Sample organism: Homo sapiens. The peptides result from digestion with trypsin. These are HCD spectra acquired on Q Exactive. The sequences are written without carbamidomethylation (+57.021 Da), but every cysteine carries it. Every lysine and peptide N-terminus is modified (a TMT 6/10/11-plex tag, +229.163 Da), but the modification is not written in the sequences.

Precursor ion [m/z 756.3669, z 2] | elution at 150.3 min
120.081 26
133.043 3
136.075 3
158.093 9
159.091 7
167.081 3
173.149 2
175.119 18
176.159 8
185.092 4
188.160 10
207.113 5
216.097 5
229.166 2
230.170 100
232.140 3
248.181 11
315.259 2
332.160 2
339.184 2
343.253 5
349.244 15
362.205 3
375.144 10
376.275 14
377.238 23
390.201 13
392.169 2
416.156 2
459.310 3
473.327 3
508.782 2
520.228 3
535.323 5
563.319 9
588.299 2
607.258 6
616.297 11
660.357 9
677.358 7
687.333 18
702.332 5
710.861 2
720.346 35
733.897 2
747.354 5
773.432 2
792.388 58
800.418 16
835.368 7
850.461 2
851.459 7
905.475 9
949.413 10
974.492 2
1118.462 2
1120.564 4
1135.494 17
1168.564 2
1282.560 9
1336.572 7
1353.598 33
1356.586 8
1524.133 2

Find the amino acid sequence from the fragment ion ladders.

Converting the precursor at m/z 756.3669 (2+) to neutral mass gives 1510.719 Da.

y fragments, read from the C-terminus, starting with one water and one proton (19.018):
y1 175.119: +156.101 = R
y2 232.140: +57.021 = G
y3 392.169: +160.029 = C(+57.02)
y4 520.228: +128.059 = Q
y5 607.258: +87.030 = S
y6 720.346: +113.088 = L/I
y7 835.368: +115.022 = D
y8 949.413: +114.045 = N
y9 1135.494: +186.081 = W
Remainder from the last y ion to MH+: 376.23 = F with the terminal +229.16

b series, N-terminal end first, starting from the mass of a proton (1.007):
b1 377.238: +376.231 = F with the terminal +229.16
b2 563.319: +186.081 = W
b3 677.358: +114.039 = N
b4 792.388: +115.030 = D
b5 905.475: +113.087 = L/I
b7 1120.564: +215.089 = perhaps N + T, or Q + S (order unknown)
Between the last b ion and the whole peptide (MH+ - H2O): 373.15 = residues left unassigned

The peptide comes out as FWNDISQCGR, calculated mass 1510.719 Da. Note that the steps do not separate L from I.

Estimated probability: 99%
Peak identities:
| m/z | ion |
|---|---|
| 175.119 | y1 |
| 232.140 | y2 |
| 392.169 | y3 |
| 520.228 | y4 |
| 607.258 | y5 |
| 720.346 | y6 |
| 835.368 | y7 |
| 949.413 | y8 |
| 1135.494 | y9 |
| 377.238 | b1 |
| 563.319 | b2 |
| 677.358 | b3 |
| 792.388 | b4 |
| 905.475 | b5 |
| 1120.564 | b7 |
| 158.093 | y1-NH3 |
| 375.144 | y3-NH3 |
| 702.332 | y6-H2O |
| 1118.462 | y9-NH3 |
| 974.492 | b6-H2O |
| 349.244 | a1 |
| 535.323 | a2 |
| 747.354 | precursor-H2O++ |
| 216.097 | internal SQ |
| 416.156 | internal WND |
| 120.081 | immonium F |
| 133.043 | immonium C(cam) |
| 159.091 | immonium W |
| 230.170 | intact tag |